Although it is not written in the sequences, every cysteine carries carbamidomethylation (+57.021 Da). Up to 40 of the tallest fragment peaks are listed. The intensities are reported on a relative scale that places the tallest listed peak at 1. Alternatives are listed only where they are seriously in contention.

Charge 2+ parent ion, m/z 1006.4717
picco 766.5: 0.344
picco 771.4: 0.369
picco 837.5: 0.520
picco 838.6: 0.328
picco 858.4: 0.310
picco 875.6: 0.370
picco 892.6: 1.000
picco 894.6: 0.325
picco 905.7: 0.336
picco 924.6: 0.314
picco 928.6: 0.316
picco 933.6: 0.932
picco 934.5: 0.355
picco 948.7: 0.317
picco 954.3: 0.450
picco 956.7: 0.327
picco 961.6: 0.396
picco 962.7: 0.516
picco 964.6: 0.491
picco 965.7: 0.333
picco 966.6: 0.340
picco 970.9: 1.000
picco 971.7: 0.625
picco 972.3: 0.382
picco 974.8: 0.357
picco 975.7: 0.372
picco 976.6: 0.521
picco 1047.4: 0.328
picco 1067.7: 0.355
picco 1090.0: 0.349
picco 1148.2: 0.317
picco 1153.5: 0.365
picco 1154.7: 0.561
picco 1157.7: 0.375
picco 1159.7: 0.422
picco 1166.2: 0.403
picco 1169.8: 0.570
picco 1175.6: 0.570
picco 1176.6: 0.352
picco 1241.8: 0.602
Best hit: FESFFLSSTEAQQSYLQ (0.55)
Observed mass: 2010.929 Da
Marked peaks:
766.5,y6
771.4,b6
837.5,y7
838.6,y7 iso1
966.6,y8
1067.7,y9
1154.7,y10
1175.6,b10
1176.6,b10 iso1
1241.8,y11

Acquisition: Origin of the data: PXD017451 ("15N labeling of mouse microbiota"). The sample: organism: Mus musculus gut microbiota; material: stool; treatment: 15N-labelled diet; mixture: labelled sample plus unlabelled day 0 reference. Proteins were proteolysed with trypsin. Fragmentation: CID; instrument: LTQ Orbitrap Elite. MS2 resolution: low (0.5 m/z tolerance).